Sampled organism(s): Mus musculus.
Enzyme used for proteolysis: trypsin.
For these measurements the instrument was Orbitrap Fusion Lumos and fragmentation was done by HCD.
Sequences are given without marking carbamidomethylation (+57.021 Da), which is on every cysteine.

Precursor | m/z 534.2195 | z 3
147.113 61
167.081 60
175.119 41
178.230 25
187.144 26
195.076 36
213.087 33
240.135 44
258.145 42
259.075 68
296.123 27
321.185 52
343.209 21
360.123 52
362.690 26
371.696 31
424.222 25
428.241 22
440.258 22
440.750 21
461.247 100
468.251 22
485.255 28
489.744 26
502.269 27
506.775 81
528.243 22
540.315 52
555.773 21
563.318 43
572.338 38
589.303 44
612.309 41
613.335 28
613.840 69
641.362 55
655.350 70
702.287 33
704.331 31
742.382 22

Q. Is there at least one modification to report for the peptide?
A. Yes. Mods: phosphorylation on S3 and phosphorylation on T6.

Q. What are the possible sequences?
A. KES(ph)PPT(ph)PDQGAASR, very high, 99%

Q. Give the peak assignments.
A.
y(5): 461.247
y(6): 589.303
b(2)-H2O: 240.135
b(2): 258.145
y(1): 175.119
b(6)-H3PO4: 702.287
y(7): 704.331
b(4)-H3PO4: 424.222

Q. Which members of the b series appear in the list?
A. b2.

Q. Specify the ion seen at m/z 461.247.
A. m/z 461.247 is due to y(5), that is, the last 5 residues (GAASR), charge 1+.

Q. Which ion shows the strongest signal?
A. The identity of the m/z 461.247 peak is y(5): the last 5 residues (GAASR), charge 1+.

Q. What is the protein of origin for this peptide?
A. Serine/threonine-protein kinase PAK 5 (Pak5, Q8C015), residues 102 to 115.